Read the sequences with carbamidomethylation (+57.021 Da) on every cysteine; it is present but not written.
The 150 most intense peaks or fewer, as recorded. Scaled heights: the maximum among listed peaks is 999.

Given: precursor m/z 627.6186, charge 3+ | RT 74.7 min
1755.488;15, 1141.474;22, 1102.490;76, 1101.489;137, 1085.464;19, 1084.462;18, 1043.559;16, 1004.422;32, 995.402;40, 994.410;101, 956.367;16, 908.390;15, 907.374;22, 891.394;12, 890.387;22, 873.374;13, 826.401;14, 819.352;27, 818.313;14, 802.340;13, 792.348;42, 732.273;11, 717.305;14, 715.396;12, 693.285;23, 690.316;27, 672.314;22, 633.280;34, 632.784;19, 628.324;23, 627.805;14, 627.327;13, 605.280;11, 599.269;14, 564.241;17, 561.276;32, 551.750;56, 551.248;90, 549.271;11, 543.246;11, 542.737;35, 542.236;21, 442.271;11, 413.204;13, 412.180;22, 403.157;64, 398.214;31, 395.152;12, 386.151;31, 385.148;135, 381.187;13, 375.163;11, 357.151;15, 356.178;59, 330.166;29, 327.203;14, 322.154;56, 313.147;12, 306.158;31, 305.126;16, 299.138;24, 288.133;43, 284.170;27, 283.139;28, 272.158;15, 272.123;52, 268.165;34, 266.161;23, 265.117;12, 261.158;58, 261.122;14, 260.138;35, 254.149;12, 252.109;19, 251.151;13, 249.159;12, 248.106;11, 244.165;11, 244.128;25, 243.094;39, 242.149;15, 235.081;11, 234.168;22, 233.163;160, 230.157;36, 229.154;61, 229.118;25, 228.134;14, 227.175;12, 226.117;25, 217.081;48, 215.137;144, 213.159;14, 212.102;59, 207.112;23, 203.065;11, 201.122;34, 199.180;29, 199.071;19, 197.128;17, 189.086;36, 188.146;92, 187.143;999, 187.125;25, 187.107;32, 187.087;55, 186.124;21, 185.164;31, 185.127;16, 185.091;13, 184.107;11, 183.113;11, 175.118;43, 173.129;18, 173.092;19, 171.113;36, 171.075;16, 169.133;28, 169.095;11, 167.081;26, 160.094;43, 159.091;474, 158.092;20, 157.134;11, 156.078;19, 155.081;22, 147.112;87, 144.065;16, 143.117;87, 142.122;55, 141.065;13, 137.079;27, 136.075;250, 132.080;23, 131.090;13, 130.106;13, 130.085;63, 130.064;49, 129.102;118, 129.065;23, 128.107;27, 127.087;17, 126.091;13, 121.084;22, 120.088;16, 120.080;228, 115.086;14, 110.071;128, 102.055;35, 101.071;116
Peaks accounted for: 147.112 y1 +K, 284.170 y2 +H, 398.214 y3 +N, 561.276 y4 +Y, 690.316 y5 +E, 819.352 y6 +E, 890.387 y7 +A, 1101.489 y9 +PN, 551.248 y9^2, 632.784 y10^2 +Y, 215.137 b2 +TI, 330.166 b3 +D, 129.102 y1-18, 130.085 y1-17, 266.161 y2-18, 381.187 y3-17, 672.314 y5-18, 802.340 y6-17, 873.374 y7-17, 1084.462 y9-17, 542.236 y9-18^2, 542.737 y9-17^2, 717.305 y11-17^2, 197.128 b2-18, 413.204 b4-18, 187.143 a2, 184.107 int(PN-28), 189.086 int(DT-28), 199.071 int(DT-18), 201.122 int(ID-28), 212.102 int(PN), 217.081 int(DT), 229.118 int(ID), 252.109 int(NH), 260.138 int(TW-28), 261.122 int(YP), 283.139 int(PNA), 288.133 int(TW), 375.163 int(YPN), 385.148 int(DTW-18), 403.157 int(DTW), 412.180 int(PNAE), 102.055 imm(E), 110.071 imm(H), 136.075 imm(Y), 159.091 imm(W), 130.106 y1-18+i, 131.090 y1-17+i, 137.079 imm(Y)+i, 160.094 imm(W)+i, 188.146 a2+i, 386.151 int(DTW-18)+i, 551.750 y9^2+i, 891.394 y7+i, 1085.464 y9-17+i, 1102.490 y9+i
Peptide candidates: {"TIDTWYPNAEEYNHK": "99%"}
Modifications: none
Chemical formula: C85H117N21O28
Calculated monoisotopic mass: 1879.8377 Da
Precursor error: -2.0 ppm
Explained intensity: 59%
Precursor neutral mass: 1879.834 Da

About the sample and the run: Digestion enzyme: trypsin. Fragmentation by HCD; spectra measured on Q Exactive.